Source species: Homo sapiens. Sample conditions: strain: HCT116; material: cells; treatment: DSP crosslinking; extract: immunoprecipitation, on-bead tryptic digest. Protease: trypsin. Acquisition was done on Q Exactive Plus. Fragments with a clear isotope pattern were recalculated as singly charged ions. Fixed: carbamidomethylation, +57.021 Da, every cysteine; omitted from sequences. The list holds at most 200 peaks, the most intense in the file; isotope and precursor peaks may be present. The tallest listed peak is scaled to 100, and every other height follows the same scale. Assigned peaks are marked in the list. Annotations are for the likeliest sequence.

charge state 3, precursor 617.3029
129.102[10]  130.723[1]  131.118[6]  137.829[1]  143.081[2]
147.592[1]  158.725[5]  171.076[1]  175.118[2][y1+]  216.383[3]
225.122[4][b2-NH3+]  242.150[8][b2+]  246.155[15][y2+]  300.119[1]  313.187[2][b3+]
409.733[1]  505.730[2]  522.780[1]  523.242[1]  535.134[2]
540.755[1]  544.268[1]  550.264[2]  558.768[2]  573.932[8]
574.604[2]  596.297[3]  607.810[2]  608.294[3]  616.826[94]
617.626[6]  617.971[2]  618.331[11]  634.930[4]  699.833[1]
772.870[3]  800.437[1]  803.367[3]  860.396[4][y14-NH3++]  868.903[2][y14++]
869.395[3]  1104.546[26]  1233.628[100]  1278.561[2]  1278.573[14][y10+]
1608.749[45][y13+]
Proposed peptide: IQAMKPM[Oxidation]TKEEWDAR
Conf.: 0.85
Modifications: oxidation on M7
Molecular formula: C79H128N22O25S2
Bonds covered: 6 of 14
Protein: ADP-ribosylation factor-like protein 6-interacting protein 4 (ARL6IP4, Q66PJ3)
Residues: 166-180
Species: Homo sapiens
Observed mass: 1848.887 Da